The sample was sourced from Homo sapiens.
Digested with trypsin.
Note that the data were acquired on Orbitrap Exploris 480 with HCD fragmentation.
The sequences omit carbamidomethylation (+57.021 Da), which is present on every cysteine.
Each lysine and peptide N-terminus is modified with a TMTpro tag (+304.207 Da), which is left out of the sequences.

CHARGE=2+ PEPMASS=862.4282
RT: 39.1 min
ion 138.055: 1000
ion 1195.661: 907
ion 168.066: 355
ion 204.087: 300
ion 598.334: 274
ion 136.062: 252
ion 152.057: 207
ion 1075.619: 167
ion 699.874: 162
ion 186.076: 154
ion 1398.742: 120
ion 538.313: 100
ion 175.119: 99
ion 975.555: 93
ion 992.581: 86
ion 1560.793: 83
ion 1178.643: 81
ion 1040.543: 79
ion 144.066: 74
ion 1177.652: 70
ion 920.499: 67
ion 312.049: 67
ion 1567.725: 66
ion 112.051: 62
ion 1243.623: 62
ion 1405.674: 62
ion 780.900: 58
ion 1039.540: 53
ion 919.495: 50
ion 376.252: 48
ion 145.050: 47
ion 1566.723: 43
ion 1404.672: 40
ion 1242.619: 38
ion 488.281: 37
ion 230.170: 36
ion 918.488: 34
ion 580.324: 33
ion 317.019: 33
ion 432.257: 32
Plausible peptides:
* AAN(+730.26)GSLR selected as M+1: 90%
Modified residues: an N-glycan of composition HexNAc2Hex2 on N3 | Theoretical neutral mass: 1721.8379 Da | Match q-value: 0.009 | Source protein: Lysosome-associated membrane glycoprotein 1 (LAMP1, P11279) | Measured neutral mass: 1722.842 Da (M+1 peak) | Residues whose order the peaks leave open: A2-N3, G4-L6
Fragment assignments:
ion 138.055: 1000 (HexNAc fragment oxonium)
ion 1195.661: 907 (Y1)
ion 168.066: 355 (HexNAc-2H2O oxonium)
ion 204.087: 300 (HexNAc oxonium)
ion 598.334: 274 (Y1++)
ion 136.062: 252 (n/a)
ion 152.057: 207 (n/a)
ion 1075.619: 167 (n/a)
ion 699.874: 162 (Y2++)
ion 186.076: 154 (HexNAc-H2O oxonium)
ion 1398.742: 120 (Y2)
ion 538.313: 100 (n/a)
ion 175.119: 99 (y1)
ion 975.555: 93 (n/a)
ion 992.581: 86 (Y0)
ion 1560.793: 83 (Y3)
ion 1178.643: 81 (n/a)
ion 1040.543: 79 (n/a)
ion 144.066: 74 (HexNAc fragment oxonium)
ion 1177.652: 70 (n/a)
ion 920.499: 67 (n/a)
ion 312.049: 67 (n/a)
ion 1567.725: 66 (n/a)
ion 112.051: 62 (n/a)
ion 1243.623: 62 (n/a)
ion 1405.674: 62 (n/a)
ion 780.900: 58 (Y3++)
ion 1039.540: 53 (n/a)
ion 919.495: 50 (n/a)
ion 376.252: 48 (b1)
ion 145.050: 47 (n/a)
ion 1566.723: 43 (n/a)
ion 1404.672: 40 (n/a)
ion 1242.619: 38 (n/a)
ion 488.281: 37 (n/a)
ion 230.170: 36 (n/a)
ion 918.488: 34 (n/a)
ion 580.324: 33 (n/a)
ion 317.019: 33 (n/a)
ion 432.257: 32 (y4)